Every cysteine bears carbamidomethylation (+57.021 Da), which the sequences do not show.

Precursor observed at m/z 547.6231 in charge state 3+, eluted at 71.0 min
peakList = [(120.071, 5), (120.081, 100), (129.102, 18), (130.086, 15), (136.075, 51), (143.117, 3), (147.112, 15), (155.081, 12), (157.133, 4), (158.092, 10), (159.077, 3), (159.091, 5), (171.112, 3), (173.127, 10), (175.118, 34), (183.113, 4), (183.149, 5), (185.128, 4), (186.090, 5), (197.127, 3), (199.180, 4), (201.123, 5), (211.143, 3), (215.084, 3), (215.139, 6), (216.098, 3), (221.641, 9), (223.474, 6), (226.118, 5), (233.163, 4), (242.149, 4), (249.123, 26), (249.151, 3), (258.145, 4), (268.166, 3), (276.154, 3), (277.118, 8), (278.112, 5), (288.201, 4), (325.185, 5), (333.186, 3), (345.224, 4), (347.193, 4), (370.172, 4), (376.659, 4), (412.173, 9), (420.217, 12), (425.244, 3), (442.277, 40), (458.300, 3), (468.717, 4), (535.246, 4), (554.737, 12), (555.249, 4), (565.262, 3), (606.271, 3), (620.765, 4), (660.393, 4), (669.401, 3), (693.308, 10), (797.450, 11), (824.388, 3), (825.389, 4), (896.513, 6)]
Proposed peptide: FESGPGAVVHSLLAEK [90%]
Elemental formula: C74H117N19O23 | Intensity explained: 38% | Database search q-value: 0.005 | Taxon: Mus musculus | Neutral mass: 1639.847 Da | Residues the ladder does not order: F1-E2, S3-V8, S11-L13
Peak annotations:
imm F: 120.08
y1-18: 129.10
y1-17: 130.09
y1: 147.11
int. PGA: 226.12
a2: 249.12
y2-18: 258.15
y2: 276.15
b2: 277.12
int. PGAV: 325.19
y3: 347.19
y6: 660.39
y7: 797.45
y8: 896.51

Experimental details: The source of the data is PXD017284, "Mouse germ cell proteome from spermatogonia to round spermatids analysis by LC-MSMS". The sample material stems from Mus musculus. Conditions of this sample: material: male germ cells; fraction: fraction 3. Protease: trypsin. The instrument was Q Exactive HF, and the fragmentation method was HCD.